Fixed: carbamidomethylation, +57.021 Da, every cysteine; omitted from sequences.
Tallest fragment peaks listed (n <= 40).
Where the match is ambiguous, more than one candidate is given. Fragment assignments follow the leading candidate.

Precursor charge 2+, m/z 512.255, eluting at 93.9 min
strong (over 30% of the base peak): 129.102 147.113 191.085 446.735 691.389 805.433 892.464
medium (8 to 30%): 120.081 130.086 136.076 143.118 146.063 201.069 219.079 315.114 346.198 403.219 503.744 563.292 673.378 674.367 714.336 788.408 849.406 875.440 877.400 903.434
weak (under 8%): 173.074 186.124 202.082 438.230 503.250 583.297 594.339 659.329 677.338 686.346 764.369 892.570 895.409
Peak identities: 147.113 = y1 | 438.230 = y3 | 594.339 = y4 | 691.389 = y5 | 346.198 = y5++ | 805.433 = y6 | 403.219 = y6++ | 892.464 = y7 | 446.735 = y7++ | 219.079 = b2 | 714.336 = b6 | 877.400 = b7 | 129.102 = y1-H2O | 130.086 = y1-NH3 | 674.367 = y5-NH3 | 788.408 = y6-NH3 | 875.440 = y7-NH3 | 201.069 = b2-H2O | 315.114 = b3-H2O | 191.085 = a2 | 849.406 = a7 | 503.250 = precursor-H2O++ | 503.744 = precursor-NH3++ | 202.082 = internal-SN | 136.076 = immonium Y
Call: MSNPRQYK, high
Molecular formula: C43H70N14O13S
Calculated mass: 1022.4967 Da
Cleavages seen: 7 of 7
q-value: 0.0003
Protein's organism: Trichoplusia ni
Neutral mass: 1022.495 Da
Peptide ends: one end was not made by the enzyme
Stretches of unproven order: none

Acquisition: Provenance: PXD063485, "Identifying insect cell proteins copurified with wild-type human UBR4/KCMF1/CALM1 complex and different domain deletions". The sample was prepared from Trichoplusia ni. Sample details: strain: High Five cells; material: purified recombinant human UBR4/KCMF1/CALM1 complex with copurified insect proteins; extract: HisTrap affinity and size-exclusion purification. Digestion enzyme: trypsin. These are HCD spectra acquired on Orbitrap Exploris 480.